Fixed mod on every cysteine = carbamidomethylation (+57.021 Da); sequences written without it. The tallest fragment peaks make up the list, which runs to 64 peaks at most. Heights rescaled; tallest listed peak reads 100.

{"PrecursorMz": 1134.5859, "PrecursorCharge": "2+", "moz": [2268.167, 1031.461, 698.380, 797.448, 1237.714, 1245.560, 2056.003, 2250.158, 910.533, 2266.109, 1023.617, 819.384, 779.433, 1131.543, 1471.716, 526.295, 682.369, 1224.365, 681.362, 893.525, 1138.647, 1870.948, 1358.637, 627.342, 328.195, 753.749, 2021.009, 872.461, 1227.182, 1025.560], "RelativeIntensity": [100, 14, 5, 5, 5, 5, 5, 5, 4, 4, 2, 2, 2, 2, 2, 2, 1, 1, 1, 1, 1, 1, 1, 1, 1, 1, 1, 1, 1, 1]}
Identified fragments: 819.384 -> y8+, 1031.461 -> y10+, 1245.560 -> y12+, 1358.637 -> y13+, 1471.716 -> y14+, 1870.948 -> y19+, 2056.003 -> y21+, 526.295 -> b6+, 627.342 -> b7+, 698.380 -> b8+, 797.448 -> b9+, 910.533 -> b10+, 1023.617 -> b11+, 1138.647 -> b12+, 1237.714 -> b13+, 328.195 -> y3-H2O+, 681.362 -> b8-NH3+, 779.433 -> b9-H2O+, 2268.167 -> prec+
Potential peptides:
#1 LVGQGATAVLLDVPDSEGEAQAK	0.99
Chemical formula: C97H162N26O36 | Calculated mass: 2267.1645 Da | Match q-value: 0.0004 | From protein: 3-hydroxyacyl-CoA dehydrogenase type-2 (Hsd17b10, A2AFQ2) | Protein positions: 30-52 | Order taken from the database: L1-V2, G3-Q4, G5-A6, P14-D15, S16-K23

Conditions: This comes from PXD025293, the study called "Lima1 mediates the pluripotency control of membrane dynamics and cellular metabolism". Biological source: Mus musculus. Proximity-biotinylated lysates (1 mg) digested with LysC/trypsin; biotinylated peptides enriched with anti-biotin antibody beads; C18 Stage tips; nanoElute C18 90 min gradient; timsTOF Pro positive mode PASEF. Recorded for this sample: treatment: proximity-dependent biotinylation of Lima1 interactors; extract: anti-biotin antibody enrichment of biotinylated peptides. Digestion protease: trypsin. These spectra were measured on timsTOF Pro. Multiply charged fragments may be listed at their singly charged m/z, since the data were charge-deconvoluted.